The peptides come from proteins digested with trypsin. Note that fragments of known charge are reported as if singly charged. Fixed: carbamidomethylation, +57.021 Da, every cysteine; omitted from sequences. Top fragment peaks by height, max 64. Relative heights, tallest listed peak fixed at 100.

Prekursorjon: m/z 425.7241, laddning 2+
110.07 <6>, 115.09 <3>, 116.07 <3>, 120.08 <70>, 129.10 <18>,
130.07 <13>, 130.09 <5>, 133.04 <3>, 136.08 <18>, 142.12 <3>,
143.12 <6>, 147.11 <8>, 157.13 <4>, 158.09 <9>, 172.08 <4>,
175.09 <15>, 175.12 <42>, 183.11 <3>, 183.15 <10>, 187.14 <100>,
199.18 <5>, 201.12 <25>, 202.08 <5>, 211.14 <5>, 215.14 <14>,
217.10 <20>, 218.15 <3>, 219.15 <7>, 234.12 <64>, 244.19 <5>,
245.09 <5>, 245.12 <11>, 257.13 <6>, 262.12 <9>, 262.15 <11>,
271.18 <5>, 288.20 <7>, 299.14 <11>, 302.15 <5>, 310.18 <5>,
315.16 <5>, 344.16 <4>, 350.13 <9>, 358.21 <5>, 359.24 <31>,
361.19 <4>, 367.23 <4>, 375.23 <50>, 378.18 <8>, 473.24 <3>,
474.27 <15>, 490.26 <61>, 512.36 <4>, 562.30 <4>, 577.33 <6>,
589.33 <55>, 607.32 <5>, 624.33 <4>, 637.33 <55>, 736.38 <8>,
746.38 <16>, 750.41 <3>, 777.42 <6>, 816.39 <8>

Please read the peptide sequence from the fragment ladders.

Precursor record: m/z 425.7241 | charge 2+ | neutral mass 849.434 Da.

Reading the y ions from the C-terminus, with water plus a proton (19.018) as the start:
y1 175.12: +156.10 = R
y2 262.15: +87.03 = S
y3 375.23: +113.08 = L/I
y4 490.26: +115.03 = D
y5 589.33: +99.07 = V
Difference between MH+ and the last y ion: 261.11 = possibly F + N (order not shown)

With a proton (1.007) as the starting point, the b ladder from the N-terminus reads:
b2 262.12: +261.11 = possibly F + N (order not shown)
b3 361.19: +99.07 = V

Together the steps give [261.11 Da]VDLSR, with each open stretch written as its mass. Mass does not tell L from I, so L stands for either.

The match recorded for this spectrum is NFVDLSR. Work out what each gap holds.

261.11 Da is NF, whose residues add up to 261.111.
Its calculated mass is 849.434 Da, and the precursor gives 849.434.

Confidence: secure
Assignments: imm F (120.08), a2 (234.12), y4 (490.26), y5 (589.33), y3 (375.23), y1 (175.12), int. LS (201.12), y2-NH3 (245.12), y2 (262.15), b2 (262.12), y1-NH3 (158.09), b2-NH3 (245.09), y3-NH3 (358.21), b3 (361.19), b3-NH3 (344.16), int. LS-H2O (183.11), y4-NH3 (473.24)